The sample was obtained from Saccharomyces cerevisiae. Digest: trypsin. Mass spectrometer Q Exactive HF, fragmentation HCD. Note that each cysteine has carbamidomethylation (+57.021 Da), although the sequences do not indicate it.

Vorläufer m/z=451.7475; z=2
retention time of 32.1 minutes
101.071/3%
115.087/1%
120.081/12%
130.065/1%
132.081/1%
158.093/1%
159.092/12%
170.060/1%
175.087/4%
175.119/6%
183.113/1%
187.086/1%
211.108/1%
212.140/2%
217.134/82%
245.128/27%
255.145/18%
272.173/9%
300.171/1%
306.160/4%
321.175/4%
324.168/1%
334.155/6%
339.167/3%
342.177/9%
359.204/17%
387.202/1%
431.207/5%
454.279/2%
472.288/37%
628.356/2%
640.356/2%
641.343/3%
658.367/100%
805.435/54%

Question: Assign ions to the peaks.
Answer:
  175.119 y1 +R
  272.173 y2 +P
  359.204 y3 +S
  472.288 y4 +L
  658.367 y5 +W
  805.435 y6 +F
  245.128 b2 +PF
  431.207 b3 +W
  158.093 y1-NH3
  255.145 y2-NH3
  342.177 y3-NH3
  454.279 y4-H2O
  640.356 y5-H2O
  641.343 y5-NH3
  321.175 y5-NH3^2
  217.134 a2
  300.171 int WL
  306.160 int FW-CO
  334.155 int FW
  387.202 int WLS
  120.081 F immonium
  159.092 W immonium

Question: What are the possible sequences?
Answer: PFWLSPR
Probability correct: 0.99
Next best: none in contention

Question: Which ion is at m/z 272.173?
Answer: Peak m/z 272.173 -> y2: the last 2 residues (PR), charge 1+.

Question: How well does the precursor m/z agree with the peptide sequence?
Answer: Calculation gives m/z 451.7478, hence an error of -0.6 ppm.

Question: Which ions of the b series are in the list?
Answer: b2 and b3.